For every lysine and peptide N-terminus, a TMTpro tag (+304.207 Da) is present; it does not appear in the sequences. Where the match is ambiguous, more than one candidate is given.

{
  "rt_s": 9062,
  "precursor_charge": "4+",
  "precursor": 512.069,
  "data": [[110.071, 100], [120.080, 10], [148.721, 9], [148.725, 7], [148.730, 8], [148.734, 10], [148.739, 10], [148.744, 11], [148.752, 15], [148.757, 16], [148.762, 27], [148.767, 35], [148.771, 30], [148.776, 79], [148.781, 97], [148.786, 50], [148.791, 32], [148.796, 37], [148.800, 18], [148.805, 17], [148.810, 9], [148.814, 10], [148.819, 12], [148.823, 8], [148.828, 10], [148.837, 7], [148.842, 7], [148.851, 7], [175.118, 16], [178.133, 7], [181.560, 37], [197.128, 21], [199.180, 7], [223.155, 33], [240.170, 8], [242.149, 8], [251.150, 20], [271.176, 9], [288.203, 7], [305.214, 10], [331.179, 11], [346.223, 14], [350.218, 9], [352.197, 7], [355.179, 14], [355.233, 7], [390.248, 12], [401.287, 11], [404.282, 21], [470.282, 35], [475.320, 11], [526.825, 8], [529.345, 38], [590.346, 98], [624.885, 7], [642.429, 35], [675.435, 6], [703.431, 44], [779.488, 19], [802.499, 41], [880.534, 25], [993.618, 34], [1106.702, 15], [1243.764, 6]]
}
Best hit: VADLVHILTHLQLLR - secure, 99%
Modifications: only the fixed ones | Elemental formula: C88[13C]7H162N24[15N]2O23 | Cleavages seen: 14 of 14 | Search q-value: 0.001 | Taxon: Homo sapiens | Order not fixed by the main ion series: none
Ion assignments: 110.071 = imm. H, 590.346 = b_3, 703.431 = b_4, 802.499 = b_5, 529.345 = y_4, 642.429 = y_5, 470.282 = b_6(2+), 993.618 = y_8, 223.155 = int(HI-CO), 880.534 = y_7, 404.282 = b_1, 251.150 = int(HI), 779.488 = y_6, 175.118 = y_1, 1106.702 = y_9, 390.248 = y_6(2+), 401.287 = y_3, 475.320 = b_2, 305.214 = whole tag, 350.218 = int(LVH), 271.176 = y_2-NH3, 526.825 = b_7(2+), 242.149 = int(LQ), 355.233 = int(LQL), 288.203 = y_2, 352.197 = int(LTH), 624.885 = b_9-H2O(2+), 1243.764 = y_10, 675.435 = a_4

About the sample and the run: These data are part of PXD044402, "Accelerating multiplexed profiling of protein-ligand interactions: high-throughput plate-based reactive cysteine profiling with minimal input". The sample derives from Homo sapiens. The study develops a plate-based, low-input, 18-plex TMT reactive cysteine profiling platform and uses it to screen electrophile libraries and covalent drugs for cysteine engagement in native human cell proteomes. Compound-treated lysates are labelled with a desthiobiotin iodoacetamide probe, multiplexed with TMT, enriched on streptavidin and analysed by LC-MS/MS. Digestion protease: trypsin. Instrument used: Orbitrap Eclipse. Fragmentation used: HCD.